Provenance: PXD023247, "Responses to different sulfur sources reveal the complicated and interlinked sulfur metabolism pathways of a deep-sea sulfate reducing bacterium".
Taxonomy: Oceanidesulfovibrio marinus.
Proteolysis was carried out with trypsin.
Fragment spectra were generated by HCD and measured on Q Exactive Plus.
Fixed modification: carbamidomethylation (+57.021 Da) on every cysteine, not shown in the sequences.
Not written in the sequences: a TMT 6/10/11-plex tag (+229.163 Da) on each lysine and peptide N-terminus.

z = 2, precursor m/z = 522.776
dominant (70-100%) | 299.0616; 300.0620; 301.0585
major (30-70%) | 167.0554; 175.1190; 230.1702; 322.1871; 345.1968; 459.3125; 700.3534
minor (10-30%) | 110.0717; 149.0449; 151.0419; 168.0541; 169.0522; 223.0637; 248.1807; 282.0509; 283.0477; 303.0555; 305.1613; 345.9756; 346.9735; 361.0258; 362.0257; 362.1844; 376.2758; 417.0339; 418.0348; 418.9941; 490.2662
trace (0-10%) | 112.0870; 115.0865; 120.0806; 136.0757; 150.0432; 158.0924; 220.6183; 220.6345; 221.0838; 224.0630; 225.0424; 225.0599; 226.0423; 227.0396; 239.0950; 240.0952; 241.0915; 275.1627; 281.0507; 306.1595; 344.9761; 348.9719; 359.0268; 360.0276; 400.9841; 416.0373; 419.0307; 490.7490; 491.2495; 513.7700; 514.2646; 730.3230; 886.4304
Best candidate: DPSHGFR
Reliability: high, 90%
Close rivals: none
Modifications: only the fixed ones | Formula: C43[13C]4H70N13[15N]O13 | Theoretical neutral mass: 1043.5351 Da | Share of listed intensity explained: 24% | Bond coverage: 3 of 6 | Order not fixed by the main ion series: P2-G5
Interpreted peaks: y1 175.1190, y2 322.1871, y6 700.3534, b1 345.1968, b5^2+ 362.1844, y1-NH3 158.0924, y2-NH3 305.1613, precursor-H2O^2+ 513.7700, precursor-NH3^2+ 514.2646, H immonium 110.0717, R-NH3 immonium 112.0870, F immonium 120.0806, tag ion 230.1702